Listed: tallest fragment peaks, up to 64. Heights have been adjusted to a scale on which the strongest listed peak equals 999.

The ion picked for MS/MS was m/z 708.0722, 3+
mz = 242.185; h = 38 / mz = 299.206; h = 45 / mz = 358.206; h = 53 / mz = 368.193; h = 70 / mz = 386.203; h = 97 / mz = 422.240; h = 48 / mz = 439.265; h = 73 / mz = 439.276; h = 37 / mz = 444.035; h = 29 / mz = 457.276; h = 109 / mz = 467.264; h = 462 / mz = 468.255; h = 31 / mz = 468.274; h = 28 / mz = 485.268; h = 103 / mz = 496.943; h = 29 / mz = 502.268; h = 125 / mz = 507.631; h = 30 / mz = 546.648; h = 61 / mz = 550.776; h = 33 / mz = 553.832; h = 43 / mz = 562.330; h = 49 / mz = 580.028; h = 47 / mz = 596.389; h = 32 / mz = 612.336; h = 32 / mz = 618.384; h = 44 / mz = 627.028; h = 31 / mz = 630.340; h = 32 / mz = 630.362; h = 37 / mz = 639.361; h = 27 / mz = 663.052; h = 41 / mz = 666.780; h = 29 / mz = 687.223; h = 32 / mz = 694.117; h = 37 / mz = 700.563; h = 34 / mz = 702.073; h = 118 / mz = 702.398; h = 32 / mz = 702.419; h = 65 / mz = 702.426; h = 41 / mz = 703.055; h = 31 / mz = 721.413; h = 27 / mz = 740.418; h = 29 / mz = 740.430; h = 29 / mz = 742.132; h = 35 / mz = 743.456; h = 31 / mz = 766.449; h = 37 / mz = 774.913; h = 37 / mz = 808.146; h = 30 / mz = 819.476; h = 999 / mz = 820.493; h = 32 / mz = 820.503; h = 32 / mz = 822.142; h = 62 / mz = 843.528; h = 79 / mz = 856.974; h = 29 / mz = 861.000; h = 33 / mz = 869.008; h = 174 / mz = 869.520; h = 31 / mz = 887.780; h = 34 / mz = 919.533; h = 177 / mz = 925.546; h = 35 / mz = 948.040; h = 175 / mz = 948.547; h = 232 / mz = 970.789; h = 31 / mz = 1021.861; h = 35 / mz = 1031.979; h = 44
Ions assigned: {"y5": 502.27, "y6": 630.36, "y7": 743.46, "y14^2": 721.41, "y16^2": 819.48, "y17^2": 869.01, "y18^2": 919.53, "y19^2": 948.04, "b5": 386.20, "b6": 485.27, "b13^2": 612.34, "b5-H2O": 368.19, "b6-H2O": 467.26, "a5": 358.21, "a6": 457.28, "precursor-H2O^3": 702.07, "precursor-NH3^3": 702.40, "internal LK": 242.19, "y19^2 iso1": 948.55}
Leading candidate: GGIGTVPVGRVETGVLKPGMVV (fairly confident, 90%)
Elemental formula: C94H164N26O27S
Error: -1.5 ppm
Bonds covered: 9 of 21
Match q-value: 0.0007
Protein: Elongation factor 1-alpha 1 (Eef1a1, P10126)
Species: Mus musculus

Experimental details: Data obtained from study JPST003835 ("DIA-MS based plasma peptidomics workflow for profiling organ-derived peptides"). The sample derives from Mus musculus. The sample: material: plasma; extract: endogenous peptide extract. These peptides were analyzed without prior protease digestion. The data come from timsTOF HT.